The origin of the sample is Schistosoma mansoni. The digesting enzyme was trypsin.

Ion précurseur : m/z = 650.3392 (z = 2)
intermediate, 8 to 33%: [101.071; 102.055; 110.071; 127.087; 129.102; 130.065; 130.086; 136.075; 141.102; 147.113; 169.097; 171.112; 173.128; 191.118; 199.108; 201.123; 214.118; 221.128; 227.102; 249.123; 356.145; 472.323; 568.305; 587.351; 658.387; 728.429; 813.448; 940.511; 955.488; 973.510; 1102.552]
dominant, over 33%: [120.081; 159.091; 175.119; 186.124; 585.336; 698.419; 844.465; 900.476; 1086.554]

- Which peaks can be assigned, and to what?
  186.12,a2
698.42,y6
159.09,imm(W)
585.34,y5
1086.55,y9
175.12,y1
900.48,y8
169.10,internal-PA
214.12,b2
813.45,y7
141.10,internal-PA-CO
102.06,imm(E)
568.31,y5-NH3

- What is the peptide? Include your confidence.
  NVWSDLPALER (prob. 0.99)

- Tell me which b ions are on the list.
  b2.